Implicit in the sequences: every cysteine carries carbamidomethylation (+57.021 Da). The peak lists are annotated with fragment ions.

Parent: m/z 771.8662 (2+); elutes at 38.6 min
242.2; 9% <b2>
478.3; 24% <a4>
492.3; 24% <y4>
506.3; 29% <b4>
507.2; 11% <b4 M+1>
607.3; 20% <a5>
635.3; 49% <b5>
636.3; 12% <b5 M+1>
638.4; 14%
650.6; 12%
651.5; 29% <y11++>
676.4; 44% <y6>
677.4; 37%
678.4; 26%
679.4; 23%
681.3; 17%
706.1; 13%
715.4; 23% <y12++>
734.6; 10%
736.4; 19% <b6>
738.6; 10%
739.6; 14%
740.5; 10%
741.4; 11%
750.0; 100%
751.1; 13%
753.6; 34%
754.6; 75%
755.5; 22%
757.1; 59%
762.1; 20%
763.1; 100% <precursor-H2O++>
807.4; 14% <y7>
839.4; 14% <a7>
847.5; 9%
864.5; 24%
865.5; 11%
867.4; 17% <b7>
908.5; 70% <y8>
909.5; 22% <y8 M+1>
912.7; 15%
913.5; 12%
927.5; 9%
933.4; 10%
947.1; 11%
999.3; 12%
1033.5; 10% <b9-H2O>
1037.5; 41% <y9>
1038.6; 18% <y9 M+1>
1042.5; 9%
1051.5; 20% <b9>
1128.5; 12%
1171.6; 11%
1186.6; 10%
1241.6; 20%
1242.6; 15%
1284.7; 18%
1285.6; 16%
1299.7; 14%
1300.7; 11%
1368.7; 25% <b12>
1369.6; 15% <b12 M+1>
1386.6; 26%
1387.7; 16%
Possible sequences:
  LQLEETMPSPYGR with a sodium ion in place of a proton (+21.982 Da); the site is not settled 90%
Species: Homo sapiens

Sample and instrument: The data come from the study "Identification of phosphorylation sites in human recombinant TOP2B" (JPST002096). Material from Homo sapiens was analysed. The study asks how ERK1 and ERK2 regulate TOP2B during immediate early gene transcription. Recombinant deubiquitinated human TOP2B purified from HEK293 cells was phosphorylated in vitro by ERK1 or ERK2 forms, or given kinase storage buffer only, and the TOP2B gel band was analysed to map phosphorylation sites. The sample: strain: HEK293 (protein source); material: recombinant deubiquitinated TOP2B protein, gel band; method: nano C18 LC-MS/MS, LTQ-Orbitrap Velos Pro, CID top-10. Proteolysis: trypsin. The technique used to fragment the peptides was CID. Expect fragment mass errors of up to 0.5 m/z.